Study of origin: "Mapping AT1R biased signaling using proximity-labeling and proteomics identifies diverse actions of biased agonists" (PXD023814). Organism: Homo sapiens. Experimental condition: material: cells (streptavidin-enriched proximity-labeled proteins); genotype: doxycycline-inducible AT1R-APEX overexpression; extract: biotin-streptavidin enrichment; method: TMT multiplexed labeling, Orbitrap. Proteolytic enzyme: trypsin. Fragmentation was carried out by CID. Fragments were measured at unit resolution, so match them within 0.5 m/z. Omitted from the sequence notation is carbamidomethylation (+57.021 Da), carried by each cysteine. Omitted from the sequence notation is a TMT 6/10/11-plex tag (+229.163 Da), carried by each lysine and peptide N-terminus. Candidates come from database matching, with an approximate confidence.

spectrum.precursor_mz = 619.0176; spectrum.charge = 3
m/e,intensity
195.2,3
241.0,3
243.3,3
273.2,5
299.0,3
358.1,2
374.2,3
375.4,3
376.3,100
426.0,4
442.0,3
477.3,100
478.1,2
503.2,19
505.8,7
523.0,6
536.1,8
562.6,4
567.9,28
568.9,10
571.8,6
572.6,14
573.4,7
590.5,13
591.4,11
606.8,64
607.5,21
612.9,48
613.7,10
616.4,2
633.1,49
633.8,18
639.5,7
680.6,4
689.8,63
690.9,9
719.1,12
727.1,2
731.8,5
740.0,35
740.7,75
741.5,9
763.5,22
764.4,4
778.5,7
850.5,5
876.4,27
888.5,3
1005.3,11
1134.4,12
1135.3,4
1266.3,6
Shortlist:
* AYWLLEEMLTK (confidence 99%)
PTMs: only the fixed ones; Molecular formula: C82[13C]8H141N15[15N]2O22S; Calculated mass: 1854.0367 Da; Precursor error: -3.1 ppm; Matched intensity: 67%; Bonds covered: 7 of 10; Source protein: BAG family molecular chaperone regulator 4 (BAG4, O95429); Organism: Homo sapiens; Residues the ladder does not order: A1-L4
Interpreted peaks: 376.3: y1 +K, 477.3: y2 +T, 590.5: y3 +L, 850.5: y5 +EM, 426.0: y5++, 763.5: b4, 876.4: b5 +L, 1005.3: b6 +E, 503.2: b6++, 1134.4: b7 +E, 567.9: b7++, 633.1: b8++ +M, 689.8: b9++ +L, 740.7: b10++ +T, 358.1: y1-H2O, 573.4: y3-NH3, 273.2: a1, 612.9: p-H2O+++, 478.1: y2 13C, 764.4: b4 13C, 1135.3: b7 13C